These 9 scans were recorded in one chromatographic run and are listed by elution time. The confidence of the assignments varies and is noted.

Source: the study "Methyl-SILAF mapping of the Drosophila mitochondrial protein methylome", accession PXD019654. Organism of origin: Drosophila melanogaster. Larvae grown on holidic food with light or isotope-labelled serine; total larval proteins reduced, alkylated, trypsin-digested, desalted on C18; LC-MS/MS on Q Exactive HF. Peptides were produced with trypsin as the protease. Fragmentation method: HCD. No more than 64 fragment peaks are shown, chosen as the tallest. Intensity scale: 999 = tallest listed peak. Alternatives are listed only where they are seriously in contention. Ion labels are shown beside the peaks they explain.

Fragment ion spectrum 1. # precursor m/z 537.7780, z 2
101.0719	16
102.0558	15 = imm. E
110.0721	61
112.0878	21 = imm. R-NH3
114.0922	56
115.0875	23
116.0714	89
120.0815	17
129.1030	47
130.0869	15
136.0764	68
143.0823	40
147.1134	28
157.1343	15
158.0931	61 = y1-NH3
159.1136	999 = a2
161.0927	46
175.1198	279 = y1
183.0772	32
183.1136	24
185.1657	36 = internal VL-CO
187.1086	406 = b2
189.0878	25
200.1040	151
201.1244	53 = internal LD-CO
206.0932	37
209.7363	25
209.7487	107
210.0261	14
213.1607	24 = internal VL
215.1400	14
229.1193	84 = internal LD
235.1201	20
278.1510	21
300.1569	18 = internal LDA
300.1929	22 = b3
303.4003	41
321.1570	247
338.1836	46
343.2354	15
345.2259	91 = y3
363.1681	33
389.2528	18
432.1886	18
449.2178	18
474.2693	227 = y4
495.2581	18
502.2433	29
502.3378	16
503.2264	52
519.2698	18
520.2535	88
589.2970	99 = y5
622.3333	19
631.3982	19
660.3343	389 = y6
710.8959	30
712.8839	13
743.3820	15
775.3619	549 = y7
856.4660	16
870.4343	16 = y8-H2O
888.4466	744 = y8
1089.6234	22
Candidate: SVLDADEGIR - 99%
PTMs: none; Error: +5.7 ppm; Share of listed intensity explained: 70%

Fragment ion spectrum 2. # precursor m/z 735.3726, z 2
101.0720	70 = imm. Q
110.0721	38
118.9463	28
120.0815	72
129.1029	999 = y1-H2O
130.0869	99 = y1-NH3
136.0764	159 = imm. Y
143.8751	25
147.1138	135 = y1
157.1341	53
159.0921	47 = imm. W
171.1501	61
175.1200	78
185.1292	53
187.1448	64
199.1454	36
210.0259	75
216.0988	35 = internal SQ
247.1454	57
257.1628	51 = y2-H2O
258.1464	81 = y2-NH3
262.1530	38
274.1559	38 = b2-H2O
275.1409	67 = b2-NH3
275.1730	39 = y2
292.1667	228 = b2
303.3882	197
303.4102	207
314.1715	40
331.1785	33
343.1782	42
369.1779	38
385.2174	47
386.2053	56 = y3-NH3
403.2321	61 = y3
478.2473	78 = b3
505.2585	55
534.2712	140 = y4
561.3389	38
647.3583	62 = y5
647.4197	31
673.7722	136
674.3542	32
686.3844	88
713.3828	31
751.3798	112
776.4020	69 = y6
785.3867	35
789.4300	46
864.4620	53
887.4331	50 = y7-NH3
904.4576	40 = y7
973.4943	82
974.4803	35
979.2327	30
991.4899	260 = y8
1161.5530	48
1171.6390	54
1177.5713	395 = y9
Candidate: YKWSQEIMQQK picked at isotope +1 - 99%
PTMs: none; Share of listed intensity explained: 60%; Species: Drosophila melanogaster

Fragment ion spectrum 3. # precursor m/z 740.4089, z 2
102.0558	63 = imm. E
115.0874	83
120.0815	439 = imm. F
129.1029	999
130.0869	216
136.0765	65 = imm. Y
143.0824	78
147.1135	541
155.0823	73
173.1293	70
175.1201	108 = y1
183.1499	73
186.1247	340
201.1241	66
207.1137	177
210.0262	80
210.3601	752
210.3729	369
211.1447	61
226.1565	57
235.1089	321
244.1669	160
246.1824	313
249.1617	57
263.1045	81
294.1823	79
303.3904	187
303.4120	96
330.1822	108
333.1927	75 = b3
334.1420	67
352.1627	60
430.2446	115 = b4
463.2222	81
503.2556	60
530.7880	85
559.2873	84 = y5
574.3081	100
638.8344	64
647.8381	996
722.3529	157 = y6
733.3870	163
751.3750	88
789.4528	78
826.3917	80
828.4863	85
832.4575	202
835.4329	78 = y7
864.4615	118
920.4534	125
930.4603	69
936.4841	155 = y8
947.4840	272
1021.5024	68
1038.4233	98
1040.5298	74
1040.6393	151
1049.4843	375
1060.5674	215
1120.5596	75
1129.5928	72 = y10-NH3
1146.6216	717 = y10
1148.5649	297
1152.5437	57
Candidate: FGKPLTIYEASPR picked at isotope +1 - 99%
PTMs: none; Share of listed intensity explained: 18%; Species: Drosophila melanogaster

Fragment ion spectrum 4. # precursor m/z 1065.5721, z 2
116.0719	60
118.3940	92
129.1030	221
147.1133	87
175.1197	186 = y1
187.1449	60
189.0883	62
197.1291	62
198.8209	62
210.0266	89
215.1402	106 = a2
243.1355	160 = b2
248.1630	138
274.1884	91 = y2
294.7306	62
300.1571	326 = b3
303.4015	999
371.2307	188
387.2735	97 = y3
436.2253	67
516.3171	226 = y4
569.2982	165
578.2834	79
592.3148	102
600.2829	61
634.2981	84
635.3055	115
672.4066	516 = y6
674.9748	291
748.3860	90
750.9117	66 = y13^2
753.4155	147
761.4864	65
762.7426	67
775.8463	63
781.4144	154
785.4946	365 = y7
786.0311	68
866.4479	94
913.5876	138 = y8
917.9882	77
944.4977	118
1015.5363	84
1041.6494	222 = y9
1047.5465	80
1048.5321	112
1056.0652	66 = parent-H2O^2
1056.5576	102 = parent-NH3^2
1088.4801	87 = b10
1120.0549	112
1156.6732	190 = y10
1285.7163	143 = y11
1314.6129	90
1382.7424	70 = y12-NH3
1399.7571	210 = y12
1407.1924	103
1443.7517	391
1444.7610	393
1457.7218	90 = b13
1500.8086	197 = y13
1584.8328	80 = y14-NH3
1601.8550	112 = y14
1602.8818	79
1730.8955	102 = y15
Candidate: LEGVETTNEDQKLGVEIVR picked at isotope +1 - 90%
PTMs: none; Share of listed intensity explained: 42%; Species: Drosophila melanogaster

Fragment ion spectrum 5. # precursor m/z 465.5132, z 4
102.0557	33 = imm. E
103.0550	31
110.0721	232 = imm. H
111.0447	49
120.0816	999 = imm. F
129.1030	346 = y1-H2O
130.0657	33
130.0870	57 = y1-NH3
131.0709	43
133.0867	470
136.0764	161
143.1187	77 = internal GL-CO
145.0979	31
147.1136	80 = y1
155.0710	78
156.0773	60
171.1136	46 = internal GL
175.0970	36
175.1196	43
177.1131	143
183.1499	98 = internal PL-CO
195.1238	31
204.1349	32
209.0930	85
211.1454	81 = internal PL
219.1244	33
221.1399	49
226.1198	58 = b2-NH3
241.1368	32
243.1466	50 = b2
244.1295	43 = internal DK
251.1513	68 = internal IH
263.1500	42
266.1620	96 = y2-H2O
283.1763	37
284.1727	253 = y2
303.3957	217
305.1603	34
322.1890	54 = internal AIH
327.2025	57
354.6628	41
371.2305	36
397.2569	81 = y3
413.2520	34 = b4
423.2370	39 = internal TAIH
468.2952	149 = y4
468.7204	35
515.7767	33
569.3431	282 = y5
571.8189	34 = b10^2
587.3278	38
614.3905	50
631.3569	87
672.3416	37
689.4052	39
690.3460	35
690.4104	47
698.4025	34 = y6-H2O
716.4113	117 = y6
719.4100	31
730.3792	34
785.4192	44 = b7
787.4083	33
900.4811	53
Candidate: NKGLEDKFPLFTAIHK picked at isotope +1 - 99%
PTMs: none; Share of listed intensity explained: 59%

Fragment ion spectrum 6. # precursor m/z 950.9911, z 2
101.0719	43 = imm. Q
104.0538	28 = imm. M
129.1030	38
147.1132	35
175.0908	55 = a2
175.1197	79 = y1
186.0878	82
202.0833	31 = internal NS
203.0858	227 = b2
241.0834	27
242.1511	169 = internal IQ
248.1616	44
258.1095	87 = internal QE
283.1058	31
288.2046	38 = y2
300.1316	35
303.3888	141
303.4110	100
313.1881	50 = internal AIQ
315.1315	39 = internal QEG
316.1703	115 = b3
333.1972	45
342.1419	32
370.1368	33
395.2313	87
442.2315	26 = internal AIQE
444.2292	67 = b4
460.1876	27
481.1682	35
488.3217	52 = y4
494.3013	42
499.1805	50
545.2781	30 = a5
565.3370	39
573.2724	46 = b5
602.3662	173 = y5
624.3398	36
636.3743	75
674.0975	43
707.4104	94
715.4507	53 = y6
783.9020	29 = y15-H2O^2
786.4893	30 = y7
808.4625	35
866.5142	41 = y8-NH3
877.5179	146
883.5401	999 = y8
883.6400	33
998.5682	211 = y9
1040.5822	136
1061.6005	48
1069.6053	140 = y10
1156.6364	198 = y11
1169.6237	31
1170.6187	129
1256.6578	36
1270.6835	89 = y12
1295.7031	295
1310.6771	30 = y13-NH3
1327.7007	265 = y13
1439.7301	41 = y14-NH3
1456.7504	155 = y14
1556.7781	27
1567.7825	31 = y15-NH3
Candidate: MAIQEGNSADPAINSLLR picked at isotope +1 - 99%
PTMs: none; Share of listed intensity explained: 64%

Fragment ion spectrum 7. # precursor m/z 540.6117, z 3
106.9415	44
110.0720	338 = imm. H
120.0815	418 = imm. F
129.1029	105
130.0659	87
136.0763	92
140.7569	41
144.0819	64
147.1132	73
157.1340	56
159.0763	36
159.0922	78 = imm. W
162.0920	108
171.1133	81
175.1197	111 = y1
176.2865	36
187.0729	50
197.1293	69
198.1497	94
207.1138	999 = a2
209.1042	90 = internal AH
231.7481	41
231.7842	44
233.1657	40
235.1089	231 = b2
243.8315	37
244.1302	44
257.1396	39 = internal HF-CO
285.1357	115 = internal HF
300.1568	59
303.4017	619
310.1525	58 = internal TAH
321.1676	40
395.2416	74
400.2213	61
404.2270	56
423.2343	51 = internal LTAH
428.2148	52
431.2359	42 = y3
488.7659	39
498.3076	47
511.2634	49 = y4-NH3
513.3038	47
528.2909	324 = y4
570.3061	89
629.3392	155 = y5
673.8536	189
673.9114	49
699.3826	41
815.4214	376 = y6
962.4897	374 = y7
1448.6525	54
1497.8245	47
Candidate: SFLTAHFWTPQQR picked at isotope +1 - 99%
PTMs: none; Share of listed intensity explained: 58%

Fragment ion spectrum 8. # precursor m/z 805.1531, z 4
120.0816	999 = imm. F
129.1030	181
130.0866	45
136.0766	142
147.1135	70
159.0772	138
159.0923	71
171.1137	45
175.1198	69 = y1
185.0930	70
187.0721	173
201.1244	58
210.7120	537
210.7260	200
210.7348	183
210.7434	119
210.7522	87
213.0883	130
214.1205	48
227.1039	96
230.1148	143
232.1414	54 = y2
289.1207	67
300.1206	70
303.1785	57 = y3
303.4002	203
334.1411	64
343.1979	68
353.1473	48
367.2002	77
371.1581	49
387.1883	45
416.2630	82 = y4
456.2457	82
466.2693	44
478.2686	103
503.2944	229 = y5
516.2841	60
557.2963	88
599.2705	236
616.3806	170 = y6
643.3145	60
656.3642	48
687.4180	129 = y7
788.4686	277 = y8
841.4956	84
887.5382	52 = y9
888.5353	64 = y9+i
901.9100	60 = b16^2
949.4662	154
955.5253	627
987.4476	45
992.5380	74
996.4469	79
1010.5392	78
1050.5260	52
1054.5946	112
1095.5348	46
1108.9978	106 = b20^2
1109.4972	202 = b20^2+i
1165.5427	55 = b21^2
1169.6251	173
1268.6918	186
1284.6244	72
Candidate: NFTGRNDANPATHC(cam)FVTSPELVTALSIAGR picked at isotope +1 - 55% or N(deam)FTGRNDANPATHC(cam)FVTSPELVTALSIAGR - 15% or NFTGRNDAN(deam)PATHC(cam)FVTSPELVTALSIAGR - 10% or NFTGRN(deam)DANPATHC(cam)FVTSPELVTALSIAGR - 5%
Species: Drosophila melanogaster

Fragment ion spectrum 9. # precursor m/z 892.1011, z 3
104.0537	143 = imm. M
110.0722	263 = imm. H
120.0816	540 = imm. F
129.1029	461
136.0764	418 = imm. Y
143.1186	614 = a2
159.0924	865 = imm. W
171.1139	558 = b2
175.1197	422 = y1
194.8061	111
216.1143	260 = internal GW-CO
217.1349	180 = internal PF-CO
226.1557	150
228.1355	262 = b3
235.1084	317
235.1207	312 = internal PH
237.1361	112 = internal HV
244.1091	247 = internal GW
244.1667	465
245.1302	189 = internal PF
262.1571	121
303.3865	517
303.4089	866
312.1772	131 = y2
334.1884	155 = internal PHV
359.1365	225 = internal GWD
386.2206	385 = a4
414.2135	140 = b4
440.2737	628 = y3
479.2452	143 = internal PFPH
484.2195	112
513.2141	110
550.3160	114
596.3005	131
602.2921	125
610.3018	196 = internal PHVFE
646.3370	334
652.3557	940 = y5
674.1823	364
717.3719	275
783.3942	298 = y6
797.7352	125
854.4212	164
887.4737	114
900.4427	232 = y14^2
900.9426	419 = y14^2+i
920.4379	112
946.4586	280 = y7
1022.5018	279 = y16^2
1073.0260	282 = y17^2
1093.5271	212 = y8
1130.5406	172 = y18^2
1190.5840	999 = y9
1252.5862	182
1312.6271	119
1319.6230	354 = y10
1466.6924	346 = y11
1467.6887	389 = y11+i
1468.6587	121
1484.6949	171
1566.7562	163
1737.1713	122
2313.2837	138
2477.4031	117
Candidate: VAGWDTPFPHVFEPFYMPDKHR picked at isotope +1 - 99%
PTMs: none; Share of listed intensity explained: 67%